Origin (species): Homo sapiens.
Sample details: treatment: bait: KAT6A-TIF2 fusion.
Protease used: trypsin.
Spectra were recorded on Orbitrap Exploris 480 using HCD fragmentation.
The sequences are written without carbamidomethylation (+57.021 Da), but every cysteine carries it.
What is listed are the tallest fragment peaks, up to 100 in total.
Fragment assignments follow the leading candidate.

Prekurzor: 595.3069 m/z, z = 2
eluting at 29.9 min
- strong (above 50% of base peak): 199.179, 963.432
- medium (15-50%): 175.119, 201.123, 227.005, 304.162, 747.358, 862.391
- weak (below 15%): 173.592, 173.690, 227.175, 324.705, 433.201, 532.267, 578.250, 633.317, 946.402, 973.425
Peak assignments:
- 175.119: y1 +R
- 304.162: y2 +E
- 433.201: y3 +E
- 532.267: y4 +V
- 633.317: y5 +T
- 747.358: y6 +N
- 862.391: y7 +D
- 963.432: y8 +T
- 227.175: b2 +LI
- 946.402: y8-NH3
- 199.179: a2
- 201.123: internal TV
Likeliest peptide: LITDNTVEER
Reliability: high, 99%
Precursor mass error: +0.5 ppm; Intensity explained: 79%; Bonds covered: 8 of 9; Species: Homo sapiens; Measured neutral mass: 1188.599 Da; Order not shown by the fragments: none